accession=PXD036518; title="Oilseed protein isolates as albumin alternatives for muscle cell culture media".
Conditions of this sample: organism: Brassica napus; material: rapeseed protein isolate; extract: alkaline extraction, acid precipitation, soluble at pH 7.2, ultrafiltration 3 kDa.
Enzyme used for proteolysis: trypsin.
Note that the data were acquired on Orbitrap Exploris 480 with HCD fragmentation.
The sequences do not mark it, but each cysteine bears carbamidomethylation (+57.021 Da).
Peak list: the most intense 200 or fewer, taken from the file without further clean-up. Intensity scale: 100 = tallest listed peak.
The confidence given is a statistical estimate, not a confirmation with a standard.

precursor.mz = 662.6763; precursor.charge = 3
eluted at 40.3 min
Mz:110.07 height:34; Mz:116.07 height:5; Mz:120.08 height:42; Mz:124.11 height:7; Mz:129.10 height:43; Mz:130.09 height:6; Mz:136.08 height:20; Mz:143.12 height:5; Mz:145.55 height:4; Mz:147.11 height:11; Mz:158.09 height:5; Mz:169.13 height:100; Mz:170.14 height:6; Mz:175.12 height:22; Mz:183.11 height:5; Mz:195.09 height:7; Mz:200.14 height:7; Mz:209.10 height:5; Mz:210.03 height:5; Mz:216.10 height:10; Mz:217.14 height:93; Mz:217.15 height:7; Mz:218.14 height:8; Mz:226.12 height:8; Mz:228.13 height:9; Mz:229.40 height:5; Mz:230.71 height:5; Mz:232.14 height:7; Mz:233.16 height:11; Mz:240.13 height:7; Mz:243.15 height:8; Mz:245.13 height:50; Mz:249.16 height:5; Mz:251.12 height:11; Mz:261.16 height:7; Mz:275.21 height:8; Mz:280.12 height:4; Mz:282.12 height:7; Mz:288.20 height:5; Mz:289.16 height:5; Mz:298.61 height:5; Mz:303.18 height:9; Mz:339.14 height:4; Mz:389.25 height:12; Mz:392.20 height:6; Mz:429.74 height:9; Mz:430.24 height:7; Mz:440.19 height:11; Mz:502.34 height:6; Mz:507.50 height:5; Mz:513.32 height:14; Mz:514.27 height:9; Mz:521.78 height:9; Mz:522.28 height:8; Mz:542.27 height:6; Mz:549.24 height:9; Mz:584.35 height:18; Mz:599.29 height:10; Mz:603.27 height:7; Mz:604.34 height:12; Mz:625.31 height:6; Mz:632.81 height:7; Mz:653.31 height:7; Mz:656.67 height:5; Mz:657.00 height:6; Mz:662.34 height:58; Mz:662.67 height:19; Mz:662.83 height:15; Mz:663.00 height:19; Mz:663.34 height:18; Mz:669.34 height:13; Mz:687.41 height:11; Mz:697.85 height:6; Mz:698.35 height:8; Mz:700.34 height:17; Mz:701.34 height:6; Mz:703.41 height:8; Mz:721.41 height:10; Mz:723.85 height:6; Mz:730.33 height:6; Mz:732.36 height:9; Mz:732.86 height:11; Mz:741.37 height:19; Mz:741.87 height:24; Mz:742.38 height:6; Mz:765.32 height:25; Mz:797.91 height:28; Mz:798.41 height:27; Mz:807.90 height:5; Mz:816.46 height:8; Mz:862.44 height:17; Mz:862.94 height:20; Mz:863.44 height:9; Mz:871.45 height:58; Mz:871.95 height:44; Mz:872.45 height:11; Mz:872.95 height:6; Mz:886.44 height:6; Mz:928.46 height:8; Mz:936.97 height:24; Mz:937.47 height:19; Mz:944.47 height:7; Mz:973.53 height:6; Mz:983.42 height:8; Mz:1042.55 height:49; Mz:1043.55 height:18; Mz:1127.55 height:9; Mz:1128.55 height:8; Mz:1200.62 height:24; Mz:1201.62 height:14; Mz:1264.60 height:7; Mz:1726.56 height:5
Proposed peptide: LMFLSGHGTPEENALNKK (firm, 99%)
Modifications: none | Theoretical neutral mass: 1985.0040 Da | Precursor error: +1.5 ppm | Bond coverage: 14 of 17 | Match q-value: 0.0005 | Order not shown by the fragments: G8-T9, P10-E11, N13-A14
Fragment ions: a2 = 217.14, y16²⁺ = 871.45, b2 = 245.13, y9 = 1042.55, y16²⁺ iso1 = 871.95, y1-H2O = 129.10, imm(F) = 120.08, imm(H) = 110.07, y15²⁺ = 797.91, y15²⁺ iso1 = 798.41, y11 = 1200.62, y17²⁺ = 936.97, y14²⁺ iso1 = 741.87, y16-H2O²⁺ iso1 = 862.94, precursor³⁺ iso1 = 663.00, y14²⁺ = 741.37, precursor³⁺ = 662.67, y17²⁺ iso1 = 937.47, precursor³⁺ iso2 = 663.34, y9 iso1 = 1043.55, y16-H2O²⁺ = 862.44, y11 iso1 = 1201.62, y12²⁺ = 669.34, y3 = 389.25, y1 = 147.11, y14-NH3²⁺ = 732.86, internal FL-CO = 233.16, y6 = 687.41, y16²⁺ iso2 = 872.45, y16-H2O²⁺ iso2 = 863.44, internal LN = 228.13, y9²⁺ = 521.78, y14-H2O²⁺ = 732.36, internal NK = 243.15, y9²⁺ iso1 = 522.28, y2 = 275.21, y7 = 816.46, y13²⁺ iso1 = 698.35, a2 iso1 = 218.14, y8-NH3 = 928.46, internal SGH = 282.12, internal FL = 261.16, internal LN-CO = 200.14, internal GH = 195.09, b9 = 944.47, y13²⁺ = 697.85, precursor-H2O³⁺ iso1 = 657.00, y4 = 502.34, b3 = 392.20, y1-NH3 = 130.09, y16²⁺ iso3 = 872.95, precursor-H2O³⁺ = 656.67, internal SGHG = 339.14